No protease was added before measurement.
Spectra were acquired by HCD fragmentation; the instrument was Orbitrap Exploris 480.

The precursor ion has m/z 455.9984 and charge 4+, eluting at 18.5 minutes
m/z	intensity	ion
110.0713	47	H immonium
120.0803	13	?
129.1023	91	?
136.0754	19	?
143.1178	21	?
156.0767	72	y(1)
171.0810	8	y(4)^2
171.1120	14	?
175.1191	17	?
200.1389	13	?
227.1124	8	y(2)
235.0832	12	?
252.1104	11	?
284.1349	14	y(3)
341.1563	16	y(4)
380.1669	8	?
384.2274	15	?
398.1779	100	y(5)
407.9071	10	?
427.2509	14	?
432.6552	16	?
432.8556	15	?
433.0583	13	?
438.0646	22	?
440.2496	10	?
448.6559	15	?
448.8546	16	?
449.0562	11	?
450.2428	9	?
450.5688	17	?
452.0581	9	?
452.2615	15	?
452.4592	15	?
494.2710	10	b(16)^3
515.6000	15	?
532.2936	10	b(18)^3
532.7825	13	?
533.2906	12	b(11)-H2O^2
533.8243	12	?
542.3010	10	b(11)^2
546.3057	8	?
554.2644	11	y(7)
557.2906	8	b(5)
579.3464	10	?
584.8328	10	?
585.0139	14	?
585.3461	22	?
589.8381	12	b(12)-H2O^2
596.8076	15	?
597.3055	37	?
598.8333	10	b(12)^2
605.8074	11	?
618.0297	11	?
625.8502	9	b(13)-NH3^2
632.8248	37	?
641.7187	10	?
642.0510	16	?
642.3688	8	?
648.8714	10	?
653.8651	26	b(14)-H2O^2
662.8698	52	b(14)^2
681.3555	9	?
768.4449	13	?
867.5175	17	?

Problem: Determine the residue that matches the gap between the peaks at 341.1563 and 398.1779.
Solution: A gap of 57.0216 fits glycine (G), residue mass 57.0215.

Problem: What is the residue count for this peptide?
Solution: 20 residues long.

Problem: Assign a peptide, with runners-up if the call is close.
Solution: EEAKVARKGGGLAGVGGGAH
Reliability: 0.99

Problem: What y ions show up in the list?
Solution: y1, y2, y3, y4, y5 and y7.